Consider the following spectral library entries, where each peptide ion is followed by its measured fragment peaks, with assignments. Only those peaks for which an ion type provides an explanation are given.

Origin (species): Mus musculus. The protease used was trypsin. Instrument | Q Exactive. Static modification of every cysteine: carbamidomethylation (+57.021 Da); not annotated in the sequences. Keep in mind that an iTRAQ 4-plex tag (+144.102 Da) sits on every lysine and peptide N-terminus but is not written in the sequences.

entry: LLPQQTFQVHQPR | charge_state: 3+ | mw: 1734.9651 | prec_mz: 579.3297
m/z Int. label
101.071 0.311 immonium Q
110.071 0.683 immonium H
120.081 0.733 immonium F
145.108 0.426 cleaved tag
175.119 0.345 y1+
226.119 0.471 internal PQ
230.198 0.166 a1+
237.134 0.099 internal VH
255.145 0.091 y2-NH3+
258.193 0.439 b1+
266.125 0.359 internal HQ
269.148 0.219 y4++
272.172 0.636 y2+
276.134 0.110 internal FQ
354.177 0.230 internal PQQ
365.193 0.293 internal QVH
371.277 1.000 b2+
382.219 0.121 y3-H2O+
383.203 0.121 y3-NH3+
400.230 0.420 y3+
455.225 0.086 internal PQQT
537.289 0.957 y4+
568.394 0.111 a4+
596.389 0.581 b4+
619.332 0.087 y5-NH3+
636.358 0.735 y5+
724.448 0.193 b5+
747.389 0.234 y6-NH3+
764.417 0.820 y6+
807.485 0.224 b6-H2O+
825.496 0.102 b6+
911.486 0.680 y7+
1012.529 0.454 y8+
1123.563 0.107 y9-NH3+
1140.591 0.186 y9+
$$$$
Conf.: firm, 99%

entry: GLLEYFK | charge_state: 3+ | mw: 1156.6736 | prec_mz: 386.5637
m/z Int. label
102.055 0.137 immonium E
120.081 0.537 immonium F
136.076 1.000 immonium Y
145.108 0.168 cleaved tag
174.134 0.073 a1+
202.130 0.298 b1+
274.188 0.020 y1-NH3+
287.220 0.327 a2+
291.215 0.699 y1+
315.214 0.756 b2+
400.303 0.226 a3+
428.299 0.385 b3+
438.283 0.509 y2+
529.349 0.040 a4+
557.342 0.166 b4+
601.346 0.050 y3+
$$$$
Conf.: firm, 98%

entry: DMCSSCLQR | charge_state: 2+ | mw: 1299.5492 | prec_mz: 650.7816
m/z Int. label
133.043 0.130 immonium C(cam)
145.108 0.199 cleaved tag
158.092 0.120 y1-NH3+
175.119 0.710 y1+
260.136 1.000 b1+
286.151 0.149 y2-NH3+
303.177 0.074 y2+
363.181 0.076 a2+
391.176 0.147 b2+
399.234 0.075 y3-NH3+
416.261 0.067 y3+
523.212 0.099 a3+
551.207 0.138 b3+
576.293 0.087 y4+
620.228 0.072 b4-H2O+
638.238 0.089 b4+
663.324 0.208 y5+
707.263 0.115 b5-H2O+
725.273 0.098 b5+
750.356 0.354 y6+
857.306 0.086 a6+
867.290 0.082 b6-H2O+
885.302 0.075 b6+
910.386 0.399 y7+
1041.425 0.632 y8+
$$$$
Conf.: firm, 99%